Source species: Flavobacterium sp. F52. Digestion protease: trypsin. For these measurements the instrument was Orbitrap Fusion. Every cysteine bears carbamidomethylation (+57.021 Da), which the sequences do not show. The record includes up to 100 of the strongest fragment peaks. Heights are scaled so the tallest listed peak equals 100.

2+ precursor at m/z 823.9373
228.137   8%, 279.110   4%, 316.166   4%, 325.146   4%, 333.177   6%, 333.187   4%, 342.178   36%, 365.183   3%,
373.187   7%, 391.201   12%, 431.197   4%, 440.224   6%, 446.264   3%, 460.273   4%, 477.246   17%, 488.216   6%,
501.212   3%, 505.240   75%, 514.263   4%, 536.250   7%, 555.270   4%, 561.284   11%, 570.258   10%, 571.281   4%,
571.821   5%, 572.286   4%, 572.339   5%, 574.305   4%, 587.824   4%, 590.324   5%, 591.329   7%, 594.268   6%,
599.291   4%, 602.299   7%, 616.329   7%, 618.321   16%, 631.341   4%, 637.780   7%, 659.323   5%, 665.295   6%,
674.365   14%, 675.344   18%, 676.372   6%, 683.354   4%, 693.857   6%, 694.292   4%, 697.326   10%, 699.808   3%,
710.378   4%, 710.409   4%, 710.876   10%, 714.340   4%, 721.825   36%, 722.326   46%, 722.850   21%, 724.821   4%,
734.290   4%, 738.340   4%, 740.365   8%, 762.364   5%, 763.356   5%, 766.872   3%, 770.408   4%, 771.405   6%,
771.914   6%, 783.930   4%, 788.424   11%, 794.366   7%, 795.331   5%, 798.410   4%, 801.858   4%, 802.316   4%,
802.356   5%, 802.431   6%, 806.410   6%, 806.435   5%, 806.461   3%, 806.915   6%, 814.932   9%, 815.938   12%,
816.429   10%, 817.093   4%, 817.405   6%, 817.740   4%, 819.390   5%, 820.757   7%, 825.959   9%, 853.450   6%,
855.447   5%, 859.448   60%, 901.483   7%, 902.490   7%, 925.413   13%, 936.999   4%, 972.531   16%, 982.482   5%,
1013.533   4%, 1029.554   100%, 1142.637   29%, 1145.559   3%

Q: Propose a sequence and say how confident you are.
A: NLNYIGLGQLDLDAK
Confidence: 99%
Runners-up: n/a

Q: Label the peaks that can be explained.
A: b2 228.137, b3-NH3 325.146, y3 333.177, b3 342.178, y4 446.264, a4 477.246, b4-NH3 488.216, b4 505.240, y5 561.284, y11++ 571.821, a5 590.324, b5 618.321, y6 674.365, b6 675.344, y13++ 710.378, b7-H2O 770.408, b7-NH3 771.405, b7 788.424, y7 802.431, precursor-H2O++ 814.932, y8 859.448, y9 972.531, y10 1029.554, y11 1142.637

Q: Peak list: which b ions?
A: b2, b3, b4, b5, b6 and b7.

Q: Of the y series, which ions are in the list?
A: y3, y4, y5, y6, y7, y8, y9, y10, y11 and y13.